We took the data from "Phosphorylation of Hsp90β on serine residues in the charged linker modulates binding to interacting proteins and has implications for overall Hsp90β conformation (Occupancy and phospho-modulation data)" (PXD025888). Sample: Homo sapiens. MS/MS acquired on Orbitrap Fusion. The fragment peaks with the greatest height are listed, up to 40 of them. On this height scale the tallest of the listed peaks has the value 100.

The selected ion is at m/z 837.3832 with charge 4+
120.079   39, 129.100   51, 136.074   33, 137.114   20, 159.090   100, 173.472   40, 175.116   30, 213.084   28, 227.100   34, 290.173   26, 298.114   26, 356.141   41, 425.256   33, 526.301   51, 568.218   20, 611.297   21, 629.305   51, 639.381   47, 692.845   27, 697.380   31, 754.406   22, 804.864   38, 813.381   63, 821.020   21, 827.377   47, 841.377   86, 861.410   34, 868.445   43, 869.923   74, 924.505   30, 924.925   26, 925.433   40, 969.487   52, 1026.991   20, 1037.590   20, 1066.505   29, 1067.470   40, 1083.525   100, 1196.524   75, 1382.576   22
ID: IKEEEPDPEEWQLS[+79.9663]GDSTLNTNDLTHLR (confidence 90%) / IKEEEPDPEEWQLSGDS[+79.9663]TLNTNDLTHLR (confidence 5%)
Mods: phosphorylation on S14
Formula: C139H217N38O56P
Matched intensity: 68%
Bonds covered: 14 of 27
Source protein: Transcription factor Sp3 (SP3, Q02447)
Organism: Homo sapiens
Neutral mass: 3345.504 Da
Residues whose order the peaks leave open: I1-E5, P6-D7, P8-E9, Q12-D16, S17-L19, H26-L27
Annotated peaks (top candidate): 159.090 imm W, 175.116 y1, 213.084 int PD, 227.100 int EP, 356.141 int EEP, 425.256 y3, 526.301 y4, 568.218 int PDPEE, 611.297 b5-H2O, 629.305 b5, 639.381 y5, 692.845 y12²⁺, 754.406 y6, 813.381 y15-H3PO4²⁺, 841.377 b7, 868.445 y7, 869.923 y16-H3PO4²⁺, 969.487 y8, 1026.991 y18-H3PO4²⁺, 1066.505 y9-NH3, 1067.470 b9, 1083.525 y9, 1196.524 b10, 1382.576 b11